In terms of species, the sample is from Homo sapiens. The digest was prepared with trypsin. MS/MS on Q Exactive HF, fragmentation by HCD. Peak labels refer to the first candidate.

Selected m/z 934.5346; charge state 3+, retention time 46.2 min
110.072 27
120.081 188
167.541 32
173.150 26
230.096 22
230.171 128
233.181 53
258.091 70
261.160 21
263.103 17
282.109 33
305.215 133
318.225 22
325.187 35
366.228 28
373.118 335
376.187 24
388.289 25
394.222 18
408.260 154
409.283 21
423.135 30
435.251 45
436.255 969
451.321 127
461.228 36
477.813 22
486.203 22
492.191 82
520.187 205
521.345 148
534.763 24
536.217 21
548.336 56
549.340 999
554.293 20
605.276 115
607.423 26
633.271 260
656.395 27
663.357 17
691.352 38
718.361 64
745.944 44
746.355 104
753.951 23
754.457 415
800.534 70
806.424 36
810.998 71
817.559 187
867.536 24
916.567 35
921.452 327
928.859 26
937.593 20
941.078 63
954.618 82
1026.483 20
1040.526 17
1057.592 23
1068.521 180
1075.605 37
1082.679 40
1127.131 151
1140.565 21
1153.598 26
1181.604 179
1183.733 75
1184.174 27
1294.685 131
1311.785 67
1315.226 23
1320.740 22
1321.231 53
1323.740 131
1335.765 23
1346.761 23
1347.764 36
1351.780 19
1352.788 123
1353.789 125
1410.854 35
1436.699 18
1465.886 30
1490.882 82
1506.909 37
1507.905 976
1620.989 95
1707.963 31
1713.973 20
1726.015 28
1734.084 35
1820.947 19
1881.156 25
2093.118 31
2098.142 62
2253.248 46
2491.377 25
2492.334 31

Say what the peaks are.
110.072,immonium H
120.081,immonium F
230.096,internal-PC(+57.02)-CO
258.091,internal-PC(+57.02)
261.160,internal-FL
263.103,internal-DF
305.215,whole tag
325.187,internal-PVQ
373.118,internal-PC(+57.02)D
376.187,internal-DFL
408.260,a1+
409.283,y4++
423.135,internal-C(+57.02)DF
436.255,b1+
451.321,y1+
477.813,y5++
486.203,internal-IPC(+57.02)D
520.187,internal-PC(+57.02)DF
521.345,a2+
536.217,internal-C(+57.02)DFL
549.340,b2+
554.293,internal-PVQTQ
607.423,y2+
633.271,internal-PC(+57.02)DFL
656.395,y8++
691.352,internal-PVQTQH
745.944,y10-NH3++
746.355,internal-PC(+57.02)DFLI
754.457,y10++
800.534,y4-NH3+
806.424,b4+
810.998,y11++
817.559,y4+
867.536,y12++
921.452,b5+
928.859,p-NH3+++
937.593,y5-NH3+
941.078,y13++
954.618,y5+
1040.526,a6+
1068.521,b6+
1082.679,y6+
1127.131,y16++
1181.604,b7+
1183.733,y7+
1294.685,b8+
1311.785,y8+
1410.854,y9+
1490.882,y10-NH3+
1507.905,y10+
1620.989,y11+
1734.084,y12+
1881.156,y13+
2253.248,y16+

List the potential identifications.
(+304.21)-MIPC(+57.02)DFLIPVQTQHPIRK(+304.21)
Confidence: 99%
Next best: none in contention

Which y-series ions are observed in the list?
y1, y2, y4, y5, y6, y7, y8, y9, y10, y11, y12, y13 and y16.